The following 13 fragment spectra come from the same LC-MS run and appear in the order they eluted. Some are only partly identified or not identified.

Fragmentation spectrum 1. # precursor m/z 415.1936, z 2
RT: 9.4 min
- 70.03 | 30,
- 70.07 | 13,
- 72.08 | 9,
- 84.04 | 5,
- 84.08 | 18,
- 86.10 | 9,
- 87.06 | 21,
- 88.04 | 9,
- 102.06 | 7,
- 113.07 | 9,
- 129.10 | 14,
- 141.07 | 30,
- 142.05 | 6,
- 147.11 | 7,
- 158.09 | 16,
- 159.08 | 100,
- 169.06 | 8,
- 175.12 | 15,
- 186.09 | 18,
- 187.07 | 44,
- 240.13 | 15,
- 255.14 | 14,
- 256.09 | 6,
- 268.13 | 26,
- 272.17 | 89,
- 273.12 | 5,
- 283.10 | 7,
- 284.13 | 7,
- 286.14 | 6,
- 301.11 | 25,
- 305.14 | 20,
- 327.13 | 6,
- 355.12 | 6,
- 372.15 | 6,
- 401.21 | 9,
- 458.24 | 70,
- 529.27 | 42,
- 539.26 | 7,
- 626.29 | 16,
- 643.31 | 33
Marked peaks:
175.12  y(1)
272.17  y(2)
401.21  y(3)
458.24  y(4)
529.27  y(5)
643.31  y(6)
187.07  b(2)
301.11  b(3)
372.15  b(4)
158.09  y(1)-17
255.14  y(2)-17
626.29  y(6)-17
169.06  b(2)-18
283.10  b(3)-18
355.12  b(4)-17
88.04  a(1)
159.08  a(2)
273.12  a(3)
186.09  internal AN
70.07  imm. P
84.04  imm. E-18
87.06  imm. N
102.06  imm. E
Proposed peptide: N(deam)ANAGEPR [98%]
Molecular formula: C32H52N12O14
Error: +0.1 ppm
Explained intensity: 72%
Measured neutral mass: 828.373 Da
Order not fixed by the main ion series: N1-A2

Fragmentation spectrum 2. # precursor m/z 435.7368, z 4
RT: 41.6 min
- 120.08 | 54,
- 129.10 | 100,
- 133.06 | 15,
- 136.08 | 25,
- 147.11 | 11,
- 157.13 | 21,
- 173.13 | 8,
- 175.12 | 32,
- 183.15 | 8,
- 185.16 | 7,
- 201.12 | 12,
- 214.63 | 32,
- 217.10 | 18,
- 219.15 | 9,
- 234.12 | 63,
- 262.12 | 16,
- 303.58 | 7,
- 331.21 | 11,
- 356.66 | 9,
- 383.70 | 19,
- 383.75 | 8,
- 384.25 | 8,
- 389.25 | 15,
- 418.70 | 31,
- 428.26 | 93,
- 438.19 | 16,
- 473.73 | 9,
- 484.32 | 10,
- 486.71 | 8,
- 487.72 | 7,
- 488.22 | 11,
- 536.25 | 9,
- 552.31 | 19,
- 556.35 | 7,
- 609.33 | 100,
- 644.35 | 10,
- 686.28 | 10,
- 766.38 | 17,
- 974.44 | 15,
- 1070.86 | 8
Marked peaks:
175.12  y(1)
331.21  y(3)
428.26  y(4)
214.63  y(4)^2
556.35  y(5)
383.75  y(7)^2
356.66  b(7)^2
438.19  b(8)^2
974.44  b(9)
487.72  b(9)^2
536.25  b(10)^2
136.08  imm. Y
Proposed peptide: PSTMTHGYVPIKPGVR [99%]
Molecular formula: C78H126N22O21S
Error: -0.4 ppm
Explained intensity: 30%
Measured neutral mass: 1738.918 Da
Order not fixed by the main ion series: P1-G7, G14-V15

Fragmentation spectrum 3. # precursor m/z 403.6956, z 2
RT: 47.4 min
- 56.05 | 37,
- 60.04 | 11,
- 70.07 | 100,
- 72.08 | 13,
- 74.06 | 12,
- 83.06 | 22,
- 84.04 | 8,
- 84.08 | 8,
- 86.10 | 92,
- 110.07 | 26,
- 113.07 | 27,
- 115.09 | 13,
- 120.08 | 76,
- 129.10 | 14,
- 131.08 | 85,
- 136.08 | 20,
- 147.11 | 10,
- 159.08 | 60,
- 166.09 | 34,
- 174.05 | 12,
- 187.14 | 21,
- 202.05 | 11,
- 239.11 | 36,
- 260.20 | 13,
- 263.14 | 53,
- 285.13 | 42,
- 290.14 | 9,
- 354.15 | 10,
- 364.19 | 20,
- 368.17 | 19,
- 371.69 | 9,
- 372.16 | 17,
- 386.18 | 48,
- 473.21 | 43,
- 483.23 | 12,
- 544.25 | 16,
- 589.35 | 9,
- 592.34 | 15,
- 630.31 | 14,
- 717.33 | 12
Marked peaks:
166.09  y(1)
263.14  y(2)
364.19  y(3)
368.17  y(6)^2
159.08  b(2)
544.25  b(5)
483.23  y(4)-18
630.31  y(5)-18
717.33  y(6)-18
131.08  a(2)
239.11  internal HT
285.13  internal FH
354.15  internal SFH-18
372.16  internal SFH
386.18  internal FHT
473.21  internal SFHT
60.04  imm. S
70.07  imm. P
74.06  imm. T
110.07  imm. H
120.08  imm. F
Proposed peptide: ASFHTPF [95%]
Molecular formula: C39H51N9O10
Error: +0.9 ppm
Explained intensity: 67%
Measured neutral mass: 805.377 Da
Order not fixed by the main ion series: F3-H4

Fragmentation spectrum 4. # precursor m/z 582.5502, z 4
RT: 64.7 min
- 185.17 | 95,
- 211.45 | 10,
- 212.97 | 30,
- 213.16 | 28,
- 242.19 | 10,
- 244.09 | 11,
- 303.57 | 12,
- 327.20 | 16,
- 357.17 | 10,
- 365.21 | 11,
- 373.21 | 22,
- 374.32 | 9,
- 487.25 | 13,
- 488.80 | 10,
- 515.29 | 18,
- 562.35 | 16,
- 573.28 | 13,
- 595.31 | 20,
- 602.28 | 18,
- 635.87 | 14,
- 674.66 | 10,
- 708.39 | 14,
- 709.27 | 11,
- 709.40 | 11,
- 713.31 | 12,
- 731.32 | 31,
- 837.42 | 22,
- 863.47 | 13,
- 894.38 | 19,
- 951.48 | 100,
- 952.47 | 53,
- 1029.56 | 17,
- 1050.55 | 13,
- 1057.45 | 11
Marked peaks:
373.21  y(3)
487.25  y(4)
602.28  y(5)
731.32  y(6)
894.38  y(7)
1057.45  y(8)
242.19  b(2)
562.35  b(10)^2
635.87  b(11)^2
863.47  b(14)^2
713.31  y(6)-18
708.39  b(12)-18^2
327.20  internal KPT
Proposed peptide: IKPTRPIGLFM(ox)YYEN(deam)NPEK [80%]; or IKPTRPIGLFM(ox)YYENN(deam)PEK [10%]
Measured neutral mass: 2326.172 Da

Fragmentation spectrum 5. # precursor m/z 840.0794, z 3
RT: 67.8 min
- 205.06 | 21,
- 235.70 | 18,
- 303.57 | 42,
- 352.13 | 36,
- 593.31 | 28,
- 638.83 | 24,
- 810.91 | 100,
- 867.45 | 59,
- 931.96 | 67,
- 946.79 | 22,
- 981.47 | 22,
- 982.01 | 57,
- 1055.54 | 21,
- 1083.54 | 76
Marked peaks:
638.83  y(11)^2
810.91  y(15)^2
867.45  y(16)^2
931.96  y(17)^2
1083.54  y(20)^2
205.06  b(2)
352.13  b(3)
Proposed peptide: M(ox)GFGFVEIGSVTPEPQEGNPRPR picked at isotope +1 [90%]
Molecular formula: C110H169N31O35S
Explained intensity: 65%
Measured neutral mass: 2517.216 Da (M+1 peak)
Order not fixed by the main ion series: M1-G2, G4-V6, G9-T12, P13-R23

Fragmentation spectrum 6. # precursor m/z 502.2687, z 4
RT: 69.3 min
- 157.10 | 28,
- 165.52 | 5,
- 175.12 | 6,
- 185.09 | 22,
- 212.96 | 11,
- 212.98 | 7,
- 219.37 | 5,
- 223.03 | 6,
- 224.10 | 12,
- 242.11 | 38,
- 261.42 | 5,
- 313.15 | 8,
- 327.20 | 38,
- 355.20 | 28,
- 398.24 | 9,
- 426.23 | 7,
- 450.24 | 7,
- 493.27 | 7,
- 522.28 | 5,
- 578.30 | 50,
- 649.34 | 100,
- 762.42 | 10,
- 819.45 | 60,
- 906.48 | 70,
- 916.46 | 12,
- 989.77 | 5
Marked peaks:
175.12  y(1)
522.28  y(10)^2
450.24  b(4)
578.30  b(5)
649.34  b(6)
762.42  b(7)
Proposed peptide: SSFKQALEALPQLSSGADR picked at isotope +1 [40%]; or none of these [60%]
Measured neutral mass: 2005.046 Da (M+1 peak)

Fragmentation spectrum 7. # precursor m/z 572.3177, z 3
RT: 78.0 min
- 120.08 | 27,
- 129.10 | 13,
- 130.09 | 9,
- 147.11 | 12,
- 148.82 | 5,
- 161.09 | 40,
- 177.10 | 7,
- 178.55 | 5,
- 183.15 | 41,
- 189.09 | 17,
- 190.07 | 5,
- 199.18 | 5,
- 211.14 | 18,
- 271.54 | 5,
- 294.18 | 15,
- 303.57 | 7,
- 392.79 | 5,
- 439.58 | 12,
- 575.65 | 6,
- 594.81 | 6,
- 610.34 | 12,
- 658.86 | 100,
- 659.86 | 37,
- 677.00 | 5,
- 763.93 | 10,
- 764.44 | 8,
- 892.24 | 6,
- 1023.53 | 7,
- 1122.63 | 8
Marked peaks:
147.11  y(1)
294.18  y(2)
1122.63  y(10)
610.34  y(11)^2
658.86  y(12)^2
763.93  y(14)^2
189.09  b(2)
129.10  y(1)-18
130.09  y(1)-17
161.09  a(2)
183.15  internal PL-28
211.14  internal PL
120.08  imm. F
Proposed peptide: TSPLPPGPSPEIIIFK and a sodium ion in place of a proton (+21.982 Da), position not fixed by the fragments [40%]; or none of these [60%]
Measured neutral mass: 1713.931 Da

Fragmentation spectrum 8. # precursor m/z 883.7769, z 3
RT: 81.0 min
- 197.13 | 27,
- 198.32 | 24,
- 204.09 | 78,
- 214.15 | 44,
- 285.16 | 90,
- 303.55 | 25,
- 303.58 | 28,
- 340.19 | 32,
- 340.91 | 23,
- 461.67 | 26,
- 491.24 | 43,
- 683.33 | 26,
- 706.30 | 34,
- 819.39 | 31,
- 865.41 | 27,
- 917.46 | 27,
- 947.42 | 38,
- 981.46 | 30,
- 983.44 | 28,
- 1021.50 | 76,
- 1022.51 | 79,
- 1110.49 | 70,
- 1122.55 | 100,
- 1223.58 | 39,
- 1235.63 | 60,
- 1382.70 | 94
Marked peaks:
491.24  y(4)
981.46  y(8)
1110.49  y(9)
1223.58  y(10)
917.46  y(8)-64
865.41  y(15)-18^2
683.33  b(6)-17
214.15  a(2)
Proposed peptide: QISIEEISPLENAIETM(ox)ELTNEK picked at isotope +2 [60%]; or none of these [40%]
Measured neutral mass: 2648.309 Da (M+2 peak)

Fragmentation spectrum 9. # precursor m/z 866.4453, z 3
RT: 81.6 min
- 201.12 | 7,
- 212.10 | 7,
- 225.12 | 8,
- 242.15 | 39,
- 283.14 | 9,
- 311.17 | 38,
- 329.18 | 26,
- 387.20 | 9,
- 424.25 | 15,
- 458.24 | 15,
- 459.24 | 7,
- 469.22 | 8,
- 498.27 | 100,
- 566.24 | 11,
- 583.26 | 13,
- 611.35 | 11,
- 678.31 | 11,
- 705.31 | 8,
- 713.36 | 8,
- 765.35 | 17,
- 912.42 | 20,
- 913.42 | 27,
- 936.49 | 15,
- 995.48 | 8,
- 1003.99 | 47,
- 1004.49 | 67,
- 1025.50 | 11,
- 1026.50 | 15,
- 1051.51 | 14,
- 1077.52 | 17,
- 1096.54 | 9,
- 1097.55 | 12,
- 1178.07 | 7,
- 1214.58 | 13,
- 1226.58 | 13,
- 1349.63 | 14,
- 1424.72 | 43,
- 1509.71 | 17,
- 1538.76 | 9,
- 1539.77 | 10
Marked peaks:
498.27  y(4)
611.35  y(5)
936.49  y(8)
1051.51  y(9)
1214.58  y(10)
1424.72  y(12)
1538.76  y(13)
1003.99  y(18)^2
1077.52  y(19)^2
242.15  b(2)
329.18  b(3)
995.48  y(18)-17^2
225.12  b(2)-17
311.17  b(3)-18
424.25  b(4)-18
201.12  internal SI
212.10  internal NP
283.14  internal PGGA
469.22  internal AWNP
583.26  internal PGGAWN
1004.49  y(18)^2 iso1
1539.77  y(13) iso1
Proposed peptide: IQSIFPGGAWNPLYDTSHLPPER picked at isotope +2 [90%]
Molecular formula: C120H175N31O34
Explained intensity: 69%
Measured neutral mass: 2596.314 Da (M+2 peak)
Order not fixed by the main ion series: I1-Q2, P6-W10, P12-L13, T16-H18, P20-R23

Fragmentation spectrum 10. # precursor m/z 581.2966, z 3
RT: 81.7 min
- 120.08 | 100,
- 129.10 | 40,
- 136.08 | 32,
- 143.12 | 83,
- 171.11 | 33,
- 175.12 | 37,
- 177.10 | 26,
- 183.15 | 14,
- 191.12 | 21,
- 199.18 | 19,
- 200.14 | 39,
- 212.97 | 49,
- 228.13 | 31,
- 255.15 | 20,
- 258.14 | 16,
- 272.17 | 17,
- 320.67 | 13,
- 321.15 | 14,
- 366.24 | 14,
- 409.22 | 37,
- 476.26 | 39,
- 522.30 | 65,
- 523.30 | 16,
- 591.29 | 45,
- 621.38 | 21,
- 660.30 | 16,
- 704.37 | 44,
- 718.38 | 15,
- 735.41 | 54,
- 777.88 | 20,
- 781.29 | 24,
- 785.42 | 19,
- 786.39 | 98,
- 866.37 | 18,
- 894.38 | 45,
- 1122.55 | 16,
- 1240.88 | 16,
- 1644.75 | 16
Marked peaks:
175.12  y(1)
409.22  y(3)
522.30  y(4)
621.38  y(5)
735.41  y(6)
786.39  y(14)^2
171.11  b(2)
228.13  b(3)
781.29  b(8)
894.38  b(9)
321.15  y(2)-17
718.38  y(6)-17
777.88  y(14)-17^2
143.12  a(2)
200.14  a(3)
136.08  imm. Y
Proposed peptide: GLGTDEDAIINVLAYR + a sodium ion in place of a proton (+21.982 Da) (site open) [90%]
Measured neutral mass: 1740.868 Da

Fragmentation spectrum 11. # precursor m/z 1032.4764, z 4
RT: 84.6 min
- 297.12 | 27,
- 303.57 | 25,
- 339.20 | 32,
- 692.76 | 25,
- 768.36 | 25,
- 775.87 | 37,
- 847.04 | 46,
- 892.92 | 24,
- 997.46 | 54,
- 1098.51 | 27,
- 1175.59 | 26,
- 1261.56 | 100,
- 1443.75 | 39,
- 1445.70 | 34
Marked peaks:
768.36  y(6)
997.46  y(8)
1098.51  y(9)
1261.56  y(10)
1445.70  y(12)
775.87  b(13)^2
Proposed peptide: TGSNLSYDIHYWIGQASSQDEQGAAAIYTTQMDDFLK picked at isotope +2 [55%]; or none of these [45%]
Measured neutral mass: 4125.876 Da (M+2 peak)

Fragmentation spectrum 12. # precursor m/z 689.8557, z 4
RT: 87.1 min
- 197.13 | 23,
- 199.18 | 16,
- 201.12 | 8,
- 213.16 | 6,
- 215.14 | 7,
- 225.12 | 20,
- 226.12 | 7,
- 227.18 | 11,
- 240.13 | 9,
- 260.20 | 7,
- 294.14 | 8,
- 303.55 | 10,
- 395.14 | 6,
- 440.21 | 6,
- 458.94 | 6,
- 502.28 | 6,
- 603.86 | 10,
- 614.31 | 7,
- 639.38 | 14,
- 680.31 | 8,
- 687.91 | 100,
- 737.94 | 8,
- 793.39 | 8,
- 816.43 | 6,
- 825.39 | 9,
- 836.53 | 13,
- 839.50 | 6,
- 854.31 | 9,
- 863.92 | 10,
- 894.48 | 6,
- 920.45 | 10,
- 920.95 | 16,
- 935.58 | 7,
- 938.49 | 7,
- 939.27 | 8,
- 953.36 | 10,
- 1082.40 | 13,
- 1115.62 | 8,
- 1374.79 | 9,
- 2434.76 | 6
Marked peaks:
260.20  y(2)
836.53  y(8)
935.58  y(9)
603.86  y(12)^2
639.38  y(13)^2
1374.79  y(14)
687.91  y(14)^2
458.94  y(14)^3
395.14  b(3)
854.31  b(8)
953.36  b(9)
1082.40  b(10)
197.13  internal VP
199.18  internal LL-28
201.12  internal IS
227.18  internal LL
240.13  internal PAA
440.21  internal PAAEA
Proposed peptide: C(pam)GYTGEDGVEISVPAAEAVHLAAALLK picked at isotope +1 [90%]
Molecular formula: C121H195N31O40S
Explained intensity: 60%
Measured neutral mass: 2755.394 Da (M+1 peak)
Order not fixed by the main ion series: C1-Y3, T4-G8, I11-V13, A16-A18, H20-L25, L26-K27

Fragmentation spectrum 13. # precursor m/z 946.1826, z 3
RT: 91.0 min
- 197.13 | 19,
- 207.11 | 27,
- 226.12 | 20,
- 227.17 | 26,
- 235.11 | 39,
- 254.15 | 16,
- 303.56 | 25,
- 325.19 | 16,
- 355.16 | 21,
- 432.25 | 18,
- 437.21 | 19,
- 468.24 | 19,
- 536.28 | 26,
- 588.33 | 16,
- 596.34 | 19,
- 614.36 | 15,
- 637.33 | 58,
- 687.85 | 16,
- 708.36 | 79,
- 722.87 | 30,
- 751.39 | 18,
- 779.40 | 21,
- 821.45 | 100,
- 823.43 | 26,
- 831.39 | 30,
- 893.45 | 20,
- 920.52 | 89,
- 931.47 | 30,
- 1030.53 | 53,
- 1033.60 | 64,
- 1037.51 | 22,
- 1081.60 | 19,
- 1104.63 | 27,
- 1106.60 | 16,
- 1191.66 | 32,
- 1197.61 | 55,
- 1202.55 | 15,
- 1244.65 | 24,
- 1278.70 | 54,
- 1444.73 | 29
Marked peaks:
437.21  y(3)
536.28  y(4)
637.33  y(5)
708.36  y(6)
821.45  y(7)
920.52  y(8)
1033.60  y(9)
1104.63  y(10)
1191.66  y(11)
596.34  y(11)^2
1278.70  y(12)
235.11  b(2)
831.39  b(7)
1444.73  b(13)
722.87  b(13)^2
893.45  b(17)-17^2
207.11  a(2)
226.12  internal PQ
355.16  internal EPQ
468.24  internal PQEL
Proposed peptide: AYEPQELKPFVAAISSALVIATVFDR picked at isotope +1 [99%]
Molecular formula: C132H207N31O38
Explained intensity: 63%
Measured neutral mass: 2835.526 Da (M+1 peak)
Order not fixed by the main ion series: A1-Y2, E3-L7, K8-A13, F24-R26

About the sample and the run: The origin of the sample is Bos taurus. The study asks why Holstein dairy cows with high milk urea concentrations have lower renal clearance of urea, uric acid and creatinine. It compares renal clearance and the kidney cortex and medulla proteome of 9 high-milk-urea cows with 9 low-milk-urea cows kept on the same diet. Kidney cortex and medulla powder was lysed, separated by SDS-PAGE, and each lane cut into 10 slices for in-gel trypsin digestion. Peptides were run on EASY-nLC 1200 C18 nanoLC with a Q Exactive HF Orbitrap; slice data merged per animal. The sample: strain: German Holstein; material: kidney cortex and medulla; medium: total mixed ration, 15% crude protein. Digestion protease: trypsin. Instrument | Q Exactive HF.